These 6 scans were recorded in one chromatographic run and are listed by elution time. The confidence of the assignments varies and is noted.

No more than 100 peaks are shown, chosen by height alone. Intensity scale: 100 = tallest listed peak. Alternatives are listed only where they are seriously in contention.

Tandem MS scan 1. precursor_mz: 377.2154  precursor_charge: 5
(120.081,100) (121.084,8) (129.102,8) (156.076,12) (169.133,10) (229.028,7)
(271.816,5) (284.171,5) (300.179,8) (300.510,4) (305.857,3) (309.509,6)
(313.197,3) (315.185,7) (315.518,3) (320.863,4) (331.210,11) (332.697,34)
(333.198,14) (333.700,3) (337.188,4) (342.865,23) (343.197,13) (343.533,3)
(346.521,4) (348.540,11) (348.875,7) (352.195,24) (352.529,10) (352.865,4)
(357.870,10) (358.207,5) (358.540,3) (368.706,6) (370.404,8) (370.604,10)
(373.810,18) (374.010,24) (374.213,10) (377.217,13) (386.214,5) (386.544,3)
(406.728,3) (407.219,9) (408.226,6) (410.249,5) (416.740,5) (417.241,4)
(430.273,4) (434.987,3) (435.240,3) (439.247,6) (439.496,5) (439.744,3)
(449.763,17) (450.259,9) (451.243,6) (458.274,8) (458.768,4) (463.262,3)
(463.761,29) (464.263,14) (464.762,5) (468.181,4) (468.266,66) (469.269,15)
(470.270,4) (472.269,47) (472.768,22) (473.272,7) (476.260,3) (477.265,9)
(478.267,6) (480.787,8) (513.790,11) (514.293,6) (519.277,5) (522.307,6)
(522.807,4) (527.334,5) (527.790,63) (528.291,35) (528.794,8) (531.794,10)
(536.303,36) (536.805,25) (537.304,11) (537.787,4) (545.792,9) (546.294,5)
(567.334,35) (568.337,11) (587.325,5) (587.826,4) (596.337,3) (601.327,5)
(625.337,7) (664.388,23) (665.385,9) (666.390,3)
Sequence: KSRSSRAGLQFPVGRVH (prob. 90%)
Theoretical neutral mass: 1881.0445 Da
Matched intensity: 66%
Ion assignments: y1 = 156.076, y4 = 468.266, y5 = 567.334, y5++ = 284.171, y6 = 664.388, y6++ = 332.697, b9++ = 472.269, b9+++ = 315.185, b10++ = 536.303, b10+++ = 357.870, b12+++ = 439.247, y4-H2O = 450.259, y4-NH3 = 451.243, b8-H2O++ = 406.728, b8-NH3++ = 407.219, b9-NH3++ = 463.761, b10-NH3++ = 527.790, b11-NH3++ = 601.327, prec-NH3^5 = 373.810, prec^5 = 377.217, int(VGR) = 313.197, int(PVGR) = 410.249, imm. F = 120.081, imm. F isotope = 121.084, b9+++ isotope = 315.518, y6++ isotope = 333.198, y6++ 2nd isotope = 333.700, b10+++ isotope = 358.207, b10+++ 2nd isotope = 358.540, prec-NH3^5 isotope = 374.010, prec-NH3^5 2nd isotope = 374.213, b9-NH3++ isotope = 464.263, b9-NH3++ 2nd isotope = 464.762, y4 isotope = 469.269, y4 2nd isotope = 470.270, b9++ isotope = 472.768, b9++ 2nd isotope = 473.272, b10-NH3++ isotope = 528.291, b10-NH3++ 2nd isotope = 528.794, b10++ isotope = 536.805, b10++ 2nd isotope = 537.304, y5 isotope = 568.337

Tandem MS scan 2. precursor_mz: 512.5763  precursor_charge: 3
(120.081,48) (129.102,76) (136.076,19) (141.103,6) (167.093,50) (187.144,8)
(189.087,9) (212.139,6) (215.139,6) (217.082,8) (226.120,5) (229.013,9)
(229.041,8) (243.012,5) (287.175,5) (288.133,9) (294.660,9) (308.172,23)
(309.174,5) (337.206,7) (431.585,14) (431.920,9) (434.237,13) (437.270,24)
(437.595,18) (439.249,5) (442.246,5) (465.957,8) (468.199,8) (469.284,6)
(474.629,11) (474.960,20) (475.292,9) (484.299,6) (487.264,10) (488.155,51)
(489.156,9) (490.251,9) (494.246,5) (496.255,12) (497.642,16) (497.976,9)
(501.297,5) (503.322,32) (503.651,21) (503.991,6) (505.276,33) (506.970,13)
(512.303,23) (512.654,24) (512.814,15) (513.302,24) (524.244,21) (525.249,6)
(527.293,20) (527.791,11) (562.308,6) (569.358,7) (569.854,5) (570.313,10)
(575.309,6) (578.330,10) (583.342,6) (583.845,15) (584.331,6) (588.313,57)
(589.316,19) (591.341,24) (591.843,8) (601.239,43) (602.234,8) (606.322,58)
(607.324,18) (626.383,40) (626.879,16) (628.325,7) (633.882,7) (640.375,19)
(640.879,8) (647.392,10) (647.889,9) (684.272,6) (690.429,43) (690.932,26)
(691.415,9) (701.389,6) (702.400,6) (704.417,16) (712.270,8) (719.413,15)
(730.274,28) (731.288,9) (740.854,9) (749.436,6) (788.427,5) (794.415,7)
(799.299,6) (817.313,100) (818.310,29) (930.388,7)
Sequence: KGTFATLSELH[Carbamidomethyl]C[Carbamidomethyl]D (prob. 55%) / KGTFATLSELHC[Carbamidomethyl]D[Carbamidomethyl] (prob. 20%) / anything else (prob. 25%)
The site of the modification is ambiguous.
Ion assignments (top candidate): y3 = 488.155, y4 = 601.239, y5 = 730.274, y6 = 817.313, y7 = 930.388, b3 = 287.175, b4 = 434.237, b5 = 505.276, b6 = 606.322, b7 = 719.413, y5-H2O = 712.270, y6-H2O = 799.299, b5-H2O = 487.264, b6-H2O = 588.313, b6-H2O++ = 294.660, b7-H2O = 701.389, b8-H2O = 788.427, a6 = 578.330, a7 = 691.415, int(LH[Carbamidomethyl]C[Carbamidomethyl]) = 468.199, int(SELH[Carbamidomethyl]) = 524.244, imm. F = 120.081, y3 isotope = 489.156, int(SELH[Carbamidomethyl]) isotope = 525.249, b6-H2O isotope = 589.316, b6 isotope = 607.324, y6 isotope = 818.310

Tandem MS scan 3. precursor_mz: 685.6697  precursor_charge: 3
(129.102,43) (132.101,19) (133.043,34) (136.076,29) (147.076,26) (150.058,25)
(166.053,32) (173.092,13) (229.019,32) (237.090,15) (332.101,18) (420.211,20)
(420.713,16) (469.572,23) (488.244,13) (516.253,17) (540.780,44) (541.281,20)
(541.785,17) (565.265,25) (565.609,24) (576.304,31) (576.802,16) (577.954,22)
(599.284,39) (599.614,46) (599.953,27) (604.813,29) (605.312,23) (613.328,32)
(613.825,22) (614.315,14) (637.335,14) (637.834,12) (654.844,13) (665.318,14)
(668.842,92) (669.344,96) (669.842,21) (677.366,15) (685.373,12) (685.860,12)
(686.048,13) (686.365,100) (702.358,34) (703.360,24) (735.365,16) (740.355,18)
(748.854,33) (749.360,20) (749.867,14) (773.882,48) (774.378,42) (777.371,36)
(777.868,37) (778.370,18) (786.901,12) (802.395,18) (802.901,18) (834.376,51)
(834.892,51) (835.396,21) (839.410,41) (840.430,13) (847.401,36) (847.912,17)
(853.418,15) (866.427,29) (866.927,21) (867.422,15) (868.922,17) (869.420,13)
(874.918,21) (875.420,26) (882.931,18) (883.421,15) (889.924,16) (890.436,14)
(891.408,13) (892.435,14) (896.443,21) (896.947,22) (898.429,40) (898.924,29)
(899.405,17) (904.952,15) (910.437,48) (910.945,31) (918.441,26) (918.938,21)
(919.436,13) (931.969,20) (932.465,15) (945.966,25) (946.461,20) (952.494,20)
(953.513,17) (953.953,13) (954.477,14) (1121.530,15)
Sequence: M[Oxidation]RE[Carbamidomethyl]IVHIQAGQC[Carbamidomethyl]GNQIGA (prob. 20%) / M[Oxidation]RE[Carbamidomethyl]IVHLQAGQC[Carbamidomethyl]GNQIGA (prob. 20%) / anything else (prob. 60%)
These differ only by I and L, which have the same mass.
Ion assignments (top candidate): y2 = 147.076, y17++ = 954.477, b5 = 702.358, b6 = 839.410, b6++ = 420.211, b7 = 952.494, b8++ = 540.780, b9++ = 576.304, b10++ = 604.813, b11++ = 668.842, b12++ = 748.854, b13++ = 777.371, b14++ = 834.376, b15++ = 898.429, b3-NH3++ = 237.090, b12-NH3++ = 740.355, b15-NH3++ = 889.924, b16-H2O++ = 945.966, int(C[Carbamidomethyl]GN) = 332.101, imm. C(cam) = 133.043, b6++ isotope = 420.713, b8++ isotope = 541.281, b8++ 2nd isotope = 541.785, b9++ isotope = 576.802, b10++ isotope = 605.312, b11++ isotope = 669.344, b11++ 2nd isotope = 669.842, b5 isotope = 703.360, b12++ isotope = 749.360, b12++ 2nd isotope = 749.867, b13++ isotope = 777.868, b13++ 2nd isotope = 778.370, b15++ isotope = 898.924, b16-H2O++ isotope = 946.461

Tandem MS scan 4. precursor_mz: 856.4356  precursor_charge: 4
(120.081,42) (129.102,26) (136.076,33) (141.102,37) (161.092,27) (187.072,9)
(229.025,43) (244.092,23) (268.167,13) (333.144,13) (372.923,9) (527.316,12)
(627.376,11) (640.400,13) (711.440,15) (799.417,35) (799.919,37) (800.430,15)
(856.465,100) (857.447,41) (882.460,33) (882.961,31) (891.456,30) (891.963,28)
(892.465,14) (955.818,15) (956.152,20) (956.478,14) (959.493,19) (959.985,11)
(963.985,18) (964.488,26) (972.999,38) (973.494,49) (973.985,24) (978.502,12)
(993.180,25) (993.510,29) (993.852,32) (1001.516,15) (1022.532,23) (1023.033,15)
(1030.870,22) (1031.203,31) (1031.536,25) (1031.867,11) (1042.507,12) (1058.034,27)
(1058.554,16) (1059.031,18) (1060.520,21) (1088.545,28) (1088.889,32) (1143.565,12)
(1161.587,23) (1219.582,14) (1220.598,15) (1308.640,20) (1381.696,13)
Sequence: KVE[Carbamidomethyl]IIANDQGNRTTPSYVAFTDTERLIGDAA (prob. 30%) / K[Carbamidomethyl]VEIIANDQGNRTTPSYVAFTDTERLIGDAA (prob. 5%) / anything else (prob. 65%)
The site of the modification is ambiguous.
Ion assignments (top candidate): y2 = 161.092, y4 = 333.144, y10 = 1060.520, y11 = 1161.587, y12 = 1308.640, y18++ = 963.985, b4 = 527.316, b5 = 640.400, b6 = 711.440, b14++ = 799.417, b16++ = 891.456, b17++ = 972.999, b18++ = 1022.532, b19++ = 1058.034, b26+++ = 993.180, b27+++ = 1030.870, y10-H2O = 1042.507, y11-H2O = 1143.565, b16-H2O++ = 882.460, b17-NH3++ = 964.488, int(DA) = 187.072, int(DQ) = 244.092, imm. F = 120.081, imm. Y = 136.076, b14++ isotope = 799.919, b16-H2O++ isotope = 882.961, b16++ isotope = 891.963, b16++ 2nd isotope = 892.465, b17++ isotope = 973.494, b26+++ isotope = 993.510, b26+++ 2nd isotope = 993.852, b18++ isotope = 1023.033, b27+++ isotope = 1031.203, b27+++ 2nd isotope = 1031.536, b27+++ 3rd isotope = 1031.867

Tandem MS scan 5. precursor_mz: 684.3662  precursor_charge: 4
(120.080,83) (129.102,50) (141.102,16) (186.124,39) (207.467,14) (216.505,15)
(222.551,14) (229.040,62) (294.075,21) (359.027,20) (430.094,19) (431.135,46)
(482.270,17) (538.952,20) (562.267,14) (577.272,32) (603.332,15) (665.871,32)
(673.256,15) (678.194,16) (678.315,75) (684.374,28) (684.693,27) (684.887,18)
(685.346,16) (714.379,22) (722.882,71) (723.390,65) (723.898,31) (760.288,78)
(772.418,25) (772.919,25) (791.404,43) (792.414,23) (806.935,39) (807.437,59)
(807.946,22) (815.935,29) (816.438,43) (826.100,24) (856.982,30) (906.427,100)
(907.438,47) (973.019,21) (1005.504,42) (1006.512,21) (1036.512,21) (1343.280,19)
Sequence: GKLTGMAFRVPTANVSVVDLTC[Carbamidomethyl]RLE (prob. 85%) / anything else (prob. 15%)
Theoretical neutral mass: 2733.4306 Da
Matched intensity: 62%
Ion assignments: y4 = 577.272, y5 = 678.315, y6 = 791.404, y7 = 906.427, y8 = 1005.504, b2 = 186.124, b13++ = 665.871, b14++ = 722.882, b14+++ = 482.270, b15++ = 772.418, b16++ = 815.935, b3-H2O++ = 141.102, b14-NH3++ = 714.379, b16-H2O++ = 806.935, b16-NH3++ = 807.437, imm. F = 120.080, b14++ isotope = 723.390, b14++ 2nd isotope = 723.898, b15++ isotope = 772.919, y6 isotope = 792.414, b16-NH3++ isotope = 807.946, b16++ isotope = 816.438, y7 isotope = 907.438, y8 isotope = 1006.512

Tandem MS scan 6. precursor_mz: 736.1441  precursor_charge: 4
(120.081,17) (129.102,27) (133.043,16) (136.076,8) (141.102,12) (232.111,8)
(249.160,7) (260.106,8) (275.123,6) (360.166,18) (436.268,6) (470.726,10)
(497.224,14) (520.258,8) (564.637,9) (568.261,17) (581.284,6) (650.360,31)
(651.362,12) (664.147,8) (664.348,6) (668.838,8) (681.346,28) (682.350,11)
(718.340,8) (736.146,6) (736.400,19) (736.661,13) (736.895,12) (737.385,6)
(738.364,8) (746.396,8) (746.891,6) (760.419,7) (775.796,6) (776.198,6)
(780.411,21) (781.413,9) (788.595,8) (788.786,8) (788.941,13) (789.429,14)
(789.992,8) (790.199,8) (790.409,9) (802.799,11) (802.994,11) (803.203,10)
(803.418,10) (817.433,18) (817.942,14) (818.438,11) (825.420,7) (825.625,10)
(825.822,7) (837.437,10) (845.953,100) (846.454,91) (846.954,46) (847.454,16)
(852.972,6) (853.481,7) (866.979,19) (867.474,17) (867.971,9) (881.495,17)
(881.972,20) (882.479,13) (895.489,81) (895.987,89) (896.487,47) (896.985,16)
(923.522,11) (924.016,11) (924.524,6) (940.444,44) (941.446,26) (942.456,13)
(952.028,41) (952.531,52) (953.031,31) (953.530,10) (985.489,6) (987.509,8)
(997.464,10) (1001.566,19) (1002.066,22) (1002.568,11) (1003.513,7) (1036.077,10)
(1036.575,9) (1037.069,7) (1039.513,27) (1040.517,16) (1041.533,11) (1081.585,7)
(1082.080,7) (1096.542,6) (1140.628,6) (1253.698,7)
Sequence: KLH[Carbamidomethyl]VDPENFRLLGNVLVC[Carbamidomethyl]VLAHHFG (prob. 55%) / [Carbamidomethyl]-KLHVDPENFRLLGNVLVC[Carbamidomethyl]VLAHHFG (prob. 5%) / anything else (prob. 40%)
The site of the modification is ambiguous.
Ion assignments (top candidate): y3 = 360.166, y4 = 497.224, y5 = 568.261, y6 = 681.346, y7 = 780.411, y8 = 940.444, y8++ = 470.726, y9 = 1039.513, y9++ = 520.258, b3 = 436.268, b5 = 650.360, b12++ = 760.419, b13++ = 788.941, b14++ = 845.953, b15++ = 895.489, b16++ = 952.028, b17++ = 1001.566, b18++ = 1081.585, b14-NH3++ = 837.437, prec++++ = 736.146, int(VC[Carbamidomethyl]-CO) = 232.111, int(VC[Carbamidomethyl]) = 260.106, int(HH) = 275.123, imm. F = 120.081, imm. C(cam) = 133.043, b5 isotope = 651.362, y6 isotope = 682.350, prec++++ isotope = 736.400, y7 isotope = 781.413, b14++ isotope = 846.454, b14++ 2nd isotope = 846.954, b14++ 3rd isotope = 847.454, b15++ isotope = 895.987, b15++ 2nd isotope = 896.487, b15++ 3rd isotope = 896.985, y8 isotope = 941.446, y8 2nd isotope = 942.456, b16++ isotope = 952.531, b16++ 2nd isotope = 953.031, b16++ 3rd isotope = 953.530, b17++ isotope = 1002.066, b17++ 2nd isotope = 1002.568, y9 isotope = 1040.517, b18++ isotope = 1082.080

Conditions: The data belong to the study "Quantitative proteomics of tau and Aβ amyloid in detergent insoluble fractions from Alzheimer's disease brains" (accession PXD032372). The analysed material came from Homo sapiens. Sarkosyl-insoluble pellets from frontal cortex of Alzheimer's disease brains were analysed by quantitative proteomics to measure amyloid-beta and tau peptides and their modifications. All runs are from AD brains; there is no control group. Conditions of this sample: material: frontal cortex; clinical group: Alzheimer's disease. Digestion of the proteins employed Lys-N. Tandem mass spectra were obtained on Orbitrap Eclipse by means of HCD fragmentation.